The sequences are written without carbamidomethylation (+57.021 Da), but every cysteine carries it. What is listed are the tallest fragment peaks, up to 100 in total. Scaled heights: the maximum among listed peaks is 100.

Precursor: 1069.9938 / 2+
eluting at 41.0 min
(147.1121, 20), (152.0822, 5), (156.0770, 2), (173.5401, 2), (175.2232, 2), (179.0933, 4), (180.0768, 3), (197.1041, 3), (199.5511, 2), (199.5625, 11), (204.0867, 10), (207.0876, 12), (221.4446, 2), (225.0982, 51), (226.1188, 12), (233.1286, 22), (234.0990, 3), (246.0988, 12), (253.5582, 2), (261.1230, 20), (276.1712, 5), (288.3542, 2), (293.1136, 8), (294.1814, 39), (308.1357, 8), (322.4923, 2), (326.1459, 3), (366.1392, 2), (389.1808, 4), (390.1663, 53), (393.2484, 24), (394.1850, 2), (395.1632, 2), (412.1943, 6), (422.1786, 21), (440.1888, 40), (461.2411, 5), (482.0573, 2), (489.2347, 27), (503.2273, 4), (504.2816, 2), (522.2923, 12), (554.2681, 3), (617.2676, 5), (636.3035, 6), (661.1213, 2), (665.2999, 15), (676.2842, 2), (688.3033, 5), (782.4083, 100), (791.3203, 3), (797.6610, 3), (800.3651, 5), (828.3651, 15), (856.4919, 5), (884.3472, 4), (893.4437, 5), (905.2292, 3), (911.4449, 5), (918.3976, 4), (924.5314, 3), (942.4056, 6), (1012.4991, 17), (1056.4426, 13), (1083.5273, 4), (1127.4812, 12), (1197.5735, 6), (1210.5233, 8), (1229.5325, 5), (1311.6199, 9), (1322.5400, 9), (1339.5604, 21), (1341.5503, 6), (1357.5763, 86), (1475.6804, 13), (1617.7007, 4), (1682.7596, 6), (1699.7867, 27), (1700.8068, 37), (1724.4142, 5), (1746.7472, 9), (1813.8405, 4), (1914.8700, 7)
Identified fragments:
ion	m/z
y1+ +K	147.1121
y2+ +F	294.1814
y3+ +V	393.2484
y4+ +E	522.2923
y6+ +PY	782.4083
y7+ +E	911.4449
y8+ +T	1012.4991
y9+ +A	1083.5273
y10+ +N	1197.5735
y11+ +N	1311.6199
y14+ +PQY	1699.7867
y15+ +N	1813.8405
y16+ +T	1914.8700
b2+ +HS	225.0982
b3+ +T	326.1459
b4+ +N	440.1888
b6+ +PQ	665.2999
b7+ +Y	828.3651
b8+ +N	942.4056
b9+ +N	1056.4426
b10+ +A	1127.4812
b12+ +TE	1357.5763
b14+ +PY	1617.7007
b15+ +E	1746.7472
y2-H2O+	276.1712
y4-H2O+	504.2816
y7-H2O+	893.4437
y14-NH3+	1682.7596
b2-H2O+	207.0876
b3-H2O+	308.1357
b4-H2O+	422.1786
b11-H2O+	1210.5233
b12-H2O+	1339.5604
a2+	197.1041
a4+	412.1943
a7+	800.3651
int. PQ	226.1188
int. PY-CO	233.1286
int. PY	261.1230
int. YE	293.1136
int. PQY	389.1808
int. EPY	390.1663
int. PYEV	489.2347
int. NPQY	503.2273
int. PQYNN	617.2676
int. PYEVF	636.3035
int. PQYNNA	688.3033
Leading candidate: HSTNPQYNNATEPYEVFK
Probability: 99%
PTMs: none
Calculated mass: 2137.9705 Da
Precursor error: +1.2 ppm
Cleavages seen: 14 of 17
Source protein: Cytochrome c oxidase subunit 5A, mitochondrial (A0A3Q0KPQ7)
Order not shown by the fragments: H1-S2, P5-Q6, P13-Y14

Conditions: Derived from Schistosoma mansoni. Experimental condition: material: esophageal fragment; time: adult, 45 days after mouse infection. Peptides were generated by digestion with trypsin.